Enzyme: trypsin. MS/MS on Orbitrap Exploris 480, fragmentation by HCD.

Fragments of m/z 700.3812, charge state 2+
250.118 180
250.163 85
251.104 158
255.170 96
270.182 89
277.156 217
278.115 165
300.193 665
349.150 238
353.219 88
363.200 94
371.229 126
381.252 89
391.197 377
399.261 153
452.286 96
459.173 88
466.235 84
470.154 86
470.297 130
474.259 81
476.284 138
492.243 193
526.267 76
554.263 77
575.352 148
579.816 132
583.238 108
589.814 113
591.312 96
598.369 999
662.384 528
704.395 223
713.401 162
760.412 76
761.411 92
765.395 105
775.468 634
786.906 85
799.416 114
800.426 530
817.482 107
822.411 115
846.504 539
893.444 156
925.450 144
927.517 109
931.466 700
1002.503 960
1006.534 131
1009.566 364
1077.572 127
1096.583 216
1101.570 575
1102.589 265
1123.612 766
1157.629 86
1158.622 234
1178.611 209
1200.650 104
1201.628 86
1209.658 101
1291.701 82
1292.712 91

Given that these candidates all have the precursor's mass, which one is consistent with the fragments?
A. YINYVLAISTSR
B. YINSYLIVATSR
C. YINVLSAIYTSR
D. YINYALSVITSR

Choice D, YINYALSVITSR. Matched b and y ions stand at 7 for A, 5 for B, 7 for C and 11 for D.

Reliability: very strong, 99%
Assigned peaks: {"y3": 363.200, "y4": 476.284, "y5": 575.352, "y6": 662.384, "y7": 775.468, "y8": 846.504, "y9": 1009.566, "y10": 1123.612, "b2": 277.156, "b3": 391.197, "b4": 554.263, "a4": 526.267, "internal NYA": 349.150, "internal ALSV": 371.229}
Another precursor seems to contribute: SLVVAMSDPLNVR (2+), giving b3 300.193, b4 399.261, b5 470.297, y5 598.369, y7 800.426, y8 931.466, y9 1002.503, y10 1101.570, y11 1200.650